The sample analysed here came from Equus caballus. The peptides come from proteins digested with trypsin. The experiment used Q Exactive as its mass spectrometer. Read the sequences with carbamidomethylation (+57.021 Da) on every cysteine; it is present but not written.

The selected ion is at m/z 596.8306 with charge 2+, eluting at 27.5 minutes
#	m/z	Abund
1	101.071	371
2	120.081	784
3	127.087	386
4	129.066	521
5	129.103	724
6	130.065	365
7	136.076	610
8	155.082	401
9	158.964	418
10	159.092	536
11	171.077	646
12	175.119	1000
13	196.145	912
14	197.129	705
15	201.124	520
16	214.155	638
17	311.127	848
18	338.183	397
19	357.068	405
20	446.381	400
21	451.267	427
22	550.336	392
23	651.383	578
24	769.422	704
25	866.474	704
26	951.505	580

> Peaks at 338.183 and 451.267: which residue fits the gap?
Gap 113.084: leucine or isoleucine (L/I), residue mass 113.084.

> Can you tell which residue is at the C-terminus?
R, arginine.

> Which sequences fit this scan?
1) QINWTVLYR, 99%

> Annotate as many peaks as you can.
a1 (101.071) | Imm-Y (136.076) | Imm-W (159.092) | y1 (175.119) | a2 (214.155) | y2 (338.183) | y3 (451.267) | y4 (550.336) | y5 (651.383) | y7 (951.505)

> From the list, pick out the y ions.
y1, y2, y3, y4, y5 and y7.

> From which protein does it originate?
Large ribosomal subunit protein eL24 (A0A9L0SQQ5), residues 63 to 71; number of other genes with the same peptide: 1.

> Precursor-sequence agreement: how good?
Since the calculated m/z is 596.8273, the error works out to +5.5 ppm.